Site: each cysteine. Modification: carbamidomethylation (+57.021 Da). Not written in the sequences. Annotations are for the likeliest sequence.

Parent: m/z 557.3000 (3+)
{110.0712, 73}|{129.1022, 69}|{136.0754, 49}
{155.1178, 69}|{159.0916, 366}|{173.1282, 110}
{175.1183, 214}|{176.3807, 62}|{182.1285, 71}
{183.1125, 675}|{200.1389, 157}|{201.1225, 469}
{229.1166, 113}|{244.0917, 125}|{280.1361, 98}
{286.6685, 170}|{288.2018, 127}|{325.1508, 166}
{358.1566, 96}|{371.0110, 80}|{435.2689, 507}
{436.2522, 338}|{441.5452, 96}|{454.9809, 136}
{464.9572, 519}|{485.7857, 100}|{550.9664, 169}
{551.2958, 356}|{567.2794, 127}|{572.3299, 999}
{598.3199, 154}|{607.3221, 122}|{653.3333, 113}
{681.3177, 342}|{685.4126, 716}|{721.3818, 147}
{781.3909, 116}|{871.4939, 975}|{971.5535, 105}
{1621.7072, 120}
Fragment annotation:
175.1183 → y1 +R
288.2018 → y2 +I
435.2689 → y3 +F
572.3299 → y4 +H
286.6685 → y4²⁺
685.4126 → y5 +L
871.4939 → y6 +W
436.2522 → y6²⁺
485.7857 → y7²⁺ +V
607.3221 → y9²⁺ +EN
721.3818 → y11²⁺ +DL
598.3199 → y9-H2O²⁺
325.1508 → b3-H2O
567.2794 → b5-H2O
681.3177 → b6-H2O
200.1389 → a2
550.9664 → parent-H2O³⁺
551.2958 → parent-NH3³⁺
201.1225 → internal-DL-CO
229.1166 → internal-DL
244.0917 → internal-EN
110.0712 → imm. H
159.0916 → imm. W
ID: QVDLENVWLHFIR via the M+1 peak (highly likely)
Theoretical neutral mass: 1667.8784 Da | Explained intensity: 73% | Bonds covered: 9 of 12 | Source protein: Procollagen-lysine,2-oxoglutarate 5-dioxygenase 2 (PLOD2, O00469) | Taxon: Homo sapiens | Observed mass: 1668.878 Da (M+1 peak)

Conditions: Origin (species): Homo sapiens. Enzyme: trypsin. The peptide ions were fragmented by HCD.